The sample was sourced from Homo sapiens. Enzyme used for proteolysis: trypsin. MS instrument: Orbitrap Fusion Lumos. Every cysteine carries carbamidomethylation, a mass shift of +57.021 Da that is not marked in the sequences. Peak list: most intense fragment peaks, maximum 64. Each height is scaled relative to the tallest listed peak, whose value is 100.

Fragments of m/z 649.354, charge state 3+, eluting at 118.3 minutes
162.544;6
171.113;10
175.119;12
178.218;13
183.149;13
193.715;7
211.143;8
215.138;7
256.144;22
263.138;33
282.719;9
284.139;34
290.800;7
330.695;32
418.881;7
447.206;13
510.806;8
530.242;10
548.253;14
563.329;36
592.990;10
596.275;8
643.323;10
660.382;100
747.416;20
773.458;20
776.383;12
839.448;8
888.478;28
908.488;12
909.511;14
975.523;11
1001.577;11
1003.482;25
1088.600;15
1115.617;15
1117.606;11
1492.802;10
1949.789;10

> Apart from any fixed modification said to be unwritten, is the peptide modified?
No reportable modification.

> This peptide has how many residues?
It contains 16 residues.

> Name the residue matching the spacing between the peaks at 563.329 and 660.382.
The observed gap, 97.053, agrees with the residue mass of proline (P), 97.053.

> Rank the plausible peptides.
AVPWYTINLDLPPYKR
Probability correct: 0.99
Lower-ranked matches: nothing close

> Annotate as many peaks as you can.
{"175.12": "y1", "563.33": "y4", "660.38": "y5", "330.70": "y5++", "773.46": "y6", "1001.58": "y8", "1115.62": "y9", "1492.80": "y12", "171.11": "b2", "183.15": "int. LP-CO", "211.14": "int. LP", "215.14": "int. TI", "256.14": "int. PW-CO", "284.14": "int. PW", "548.25": "int. PWYT"}

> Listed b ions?
b2.

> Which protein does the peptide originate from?
Acid ceramidase (ASAH1, Q13510), residues 46 to 61.

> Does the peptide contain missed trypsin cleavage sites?
The number of missed sites is 1: after K15.